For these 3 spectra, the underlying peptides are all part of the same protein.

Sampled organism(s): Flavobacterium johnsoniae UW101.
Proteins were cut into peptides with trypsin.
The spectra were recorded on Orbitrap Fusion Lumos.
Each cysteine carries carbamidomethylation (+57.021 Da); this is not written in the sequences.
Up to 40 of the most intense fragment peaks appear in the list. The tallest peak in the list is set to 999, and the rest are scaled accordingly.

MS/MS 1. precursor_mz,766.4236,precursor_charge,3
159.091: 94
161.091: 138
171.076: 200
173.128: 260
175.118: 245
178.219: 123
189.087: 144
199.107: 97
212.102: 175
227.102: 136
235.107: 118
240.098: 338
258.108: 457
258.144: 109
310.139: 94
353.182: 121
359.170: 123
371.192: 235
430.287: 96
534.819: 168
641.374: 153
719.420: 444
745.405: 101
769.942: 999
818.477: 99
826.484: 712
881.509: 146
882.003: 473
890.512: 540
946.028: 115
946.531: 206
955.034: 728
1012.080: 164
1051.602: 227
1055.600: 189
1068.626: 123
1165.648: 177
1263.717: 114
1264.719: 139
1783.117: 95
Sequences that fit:
* TSSLEQLTGVVNPLIWEVRR (99%)
Peak labels: [(159.091, "Imm-W"), (161.091, "a2"), (171.076, "b2-18"), (175.118, "y1"), (189.087, "b2"), (212.102, "internal NP"), (258.108, "b3-18"), (258.144, "internal TGV"), (371.192, "b4-18"), (430.287, "y3"), (534.819, "y8(2+)"), (641.374, "y10(2+)"), (719.420, "y12(2+)"), (745.405, "y5"), (769.942, "y13(2+)"), (826.484, "y14(2+)"), (881.509, "y15-18(2+)"), (882.003, "y15-17(2+)"), (890.512, "y15(2+)"), (946.028, "y16-18(2+)"), (946.531, "y16-18(2+) isotope"), (955.034, "y16(2+)"), (1051.602, "y8-17"), (1068.626, "y8"), (1165.648, "y9-17"), (1264.719, "y10-17")]

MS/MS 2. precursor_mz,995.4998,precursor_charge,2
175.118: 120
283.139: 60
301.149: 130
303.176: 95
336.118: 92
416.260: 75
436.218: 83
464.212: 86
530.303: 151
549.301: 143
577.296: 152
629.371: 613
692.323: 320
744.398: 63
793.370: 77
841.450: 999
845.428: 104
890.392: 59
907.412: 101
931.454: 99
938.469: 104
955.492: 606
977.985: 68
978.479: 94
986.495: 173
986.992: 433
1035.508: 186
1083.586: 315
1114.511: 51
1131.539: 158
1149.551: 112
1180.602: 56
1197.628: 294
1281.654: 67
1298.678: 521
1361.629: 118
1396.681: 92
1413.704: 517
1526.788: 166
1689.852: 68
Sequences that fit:
* KGDYLDTNKNPDVNLGAR (99%)
Peak labels: [(175.118, "y1"), (283.139, "b3-18"), (301.149, "b3"), (303.176, "y3"), (336.118, "internal GDY"), (416.260, "y4"), (436.218, "a4"), (464.212, "b4"), (530.303, "y5"), (549.301, "a5"), (577.296, "b5"), (629.371, "y6"), (692.323, "b6"), (744.398, "y7"), (793.370, "b7"), (841.450, "y8"), (845.428, "y15(2+)"), (890.392, "b8-17"), (907.412, "b8"), (931.454, "y17(2+)"), (938.469, "y9-17"), (955.492, "y9"), (986.495, "prec-18(2+)"), (986.992, "prec-17(2+)"), (1035.508, "b9"), (1083.586, "y10"), (1131.539, "b10-18"), (1149.551, "b10"), (1180.602, "y11-17"), (1197.628, "y11"), (1281.654, "y12-17"), (1298.678, "y12"), (1361.629, "b12"), (1396.681, "y13-17"), (1413.704, "y13"), (1526.788, "y14"), (1689.852, "y15")]

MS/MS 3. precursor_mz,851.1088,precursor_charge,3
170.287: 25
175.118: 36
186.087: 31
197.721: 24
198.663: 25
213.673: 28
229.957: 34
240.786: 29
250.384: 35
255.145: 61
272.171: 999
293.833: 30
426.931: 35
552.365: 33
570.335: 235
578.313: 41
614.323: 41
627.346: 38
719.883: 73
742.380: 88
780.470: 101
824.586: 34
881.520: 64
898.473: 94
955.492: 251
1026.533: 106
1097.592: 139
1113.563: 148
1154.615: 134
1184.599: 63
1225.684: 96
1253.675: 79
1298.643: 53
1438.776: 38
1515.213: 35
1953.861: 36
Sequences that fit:
* TRAGIAPLTTDGVNASAGGVQINDPR (99%)
Peak labels: [(175.118, "y1"), (186.087, "internal NA"), (255.145, "y2-17"), (272.171, "y2"), (570.335, "b6"), (614.323, "y5"), (627.346, "b13(2+)"), (719.883, "b15(2+)"), (742.380, "y6"), (780.470, "b8"), (881.520, "b9"), (898.473, "y8"), (955.492, "y9"), (1026.533, "y10"), (1097.592, "b11"), (1113.563, "y11"), (1154.615, "b12"), (1184.599, "y12"), (1225.684, "a13"), (1253.675, "b13"), (1298.643, "y13")]

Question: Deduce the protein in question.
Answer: RagB/SusD domain protein (Fjoh_4815, A5FAF6).

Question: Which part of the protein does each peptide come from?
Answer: TRAGIAPLTTDGVNASAGGVQINDPR (435-460), TSSLEQLTGVVNPLIWEVRR (462-481), KGDYLDTNKNPDVNLGAR (503-520).

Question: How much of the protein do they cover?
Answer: The peptides cover 64 of the 577 residues, i.e. 11%.